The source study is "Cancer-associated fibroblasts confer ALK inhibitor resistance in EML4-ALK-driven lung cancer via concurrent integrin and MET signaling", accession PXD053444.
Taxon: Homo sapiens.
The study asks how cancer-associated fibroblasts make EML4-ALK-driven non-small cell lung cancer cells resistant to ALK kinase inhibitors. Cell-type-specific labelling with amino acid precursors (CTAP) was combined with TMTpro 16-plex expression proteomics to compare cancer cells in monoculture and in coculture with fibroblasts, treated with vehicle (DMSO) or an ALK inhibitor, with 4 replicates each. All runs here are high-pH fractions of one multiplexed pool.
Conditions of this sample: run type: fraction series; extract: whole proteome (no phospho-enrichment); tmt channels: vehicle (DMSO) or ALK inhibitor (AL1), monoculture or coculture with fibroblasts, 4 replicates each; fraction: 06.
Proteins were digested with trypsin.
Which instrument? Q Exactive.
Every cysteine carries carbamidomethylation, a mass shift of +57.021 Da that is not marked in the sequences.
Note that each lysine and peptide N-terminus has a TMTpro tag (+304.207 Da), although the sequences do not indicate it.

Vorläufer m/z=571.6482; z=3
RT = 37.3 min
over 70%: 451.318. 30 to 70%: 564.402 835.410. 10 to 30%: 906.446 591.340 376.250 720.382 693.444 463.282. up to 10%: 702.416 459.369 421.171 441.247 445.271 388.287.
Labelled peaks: y1+ = 451.318; y2+ = 564.402; y3+ = 693.444; b1+ = 376.250; b2+ = 463.282; b3+ = 591.340; b4+ = 720.382; b5+ = 835.410; b6+ = 906.446; b2-H2O+ = 445.271
Sequence: ASQEDANEIK (prob. 0.99)
Molecular formula: C60[13C]14H123N15[15N]4O26
Calculated monoisotopic mass: 1711.9238 Da
Cleavages seen: 9 of 9
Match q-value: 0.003
Protein match: E3 ubiquitin-protein ligase BRE1A (RNF20, Q5VTR2)
Protein positions: 552-561
Precursor neutral mass: 1711.923 Da
Residues the ladder does not order: none